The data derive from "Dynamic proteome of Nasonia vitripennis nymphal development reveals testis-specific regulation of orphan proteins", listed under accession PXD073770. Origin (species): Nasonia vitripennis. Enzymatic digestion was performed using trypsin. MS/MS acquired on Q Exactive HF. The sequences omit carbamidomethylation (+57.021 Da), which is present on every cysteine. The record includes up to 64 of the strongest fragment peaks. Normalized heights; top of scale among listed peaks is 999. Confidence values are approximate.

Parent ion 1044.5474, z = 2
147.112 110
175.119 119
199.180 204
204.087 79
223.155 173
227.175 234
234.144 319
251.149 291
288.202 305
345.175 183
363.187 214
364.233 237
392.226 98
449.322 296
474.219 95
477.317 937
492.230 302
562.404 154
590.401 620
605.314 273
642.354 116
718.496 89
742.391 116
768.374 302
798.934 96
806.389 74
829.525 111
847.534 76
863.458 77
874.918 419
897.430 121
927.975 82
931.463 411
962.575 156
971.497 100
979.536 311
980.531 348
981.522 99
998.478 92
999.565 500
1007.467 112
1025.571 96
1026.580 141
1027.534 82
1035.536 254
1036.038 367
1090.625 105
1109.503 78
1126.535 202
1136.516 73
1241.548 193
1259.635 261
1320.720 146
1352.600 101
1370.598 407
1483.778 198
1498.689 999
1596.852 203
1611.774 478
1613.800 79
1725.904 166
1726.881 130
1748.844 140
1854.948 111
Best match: IILHIKEDQTEYLEESK - near certain, 99%
Modifications: none
Elemental formula: C93H150N22O32
Calculated mass: 2087.0787 Da
Error: +0.8 ppm
Explained intensity: 77%
Bonds covered: 14 of 16
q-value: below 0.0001
Species: Nasonia vitripennis
Neutral mass: 2087.080 Da
Residues whose order the peaks leave open: T10-E11
Peaks accounted for: 147.11 y_1, 199.18 a_2, 223.16 int LH-CO, 227.18 b_2, 234.14 y_2, 251.15 int LH, 345.18 y_3-H2O, 363.19 y_3, 364.23 int ILH, 449.32 a_4, 474.22 y_4-H2O, 477.32 b_4, 492.23 y_4, 562.40 a_5, 590.40 b_5, 605.31 y_5, 718.50 b_6, 742.39 b_12++, 768.37 y_6, 798.93 b_13++, 806.39 y_13++, 829.53 b_7-H2O, 847.53 b_7, 863.46 b_14++, 874.92 y_14++, 927.98 b_15++, 931.46 y_15++, 962.58 b_8, 971.50 b_16++, 998.48 y_8, 1035.54 p-H2O++, 1036.04 p-NH3++, 1090.63 b_9, 1109.50 y_9-NH3, 1126.54 y_9, 1241.55 y_10, 1320.72 b_11, 1370.60 y_11, 1483.78 b_12, 1498.69 y_12, 1596.85 b_13, 1611.77 y_13, 1725.90 b_14, 1748.84 y_14, 1854.95 b_15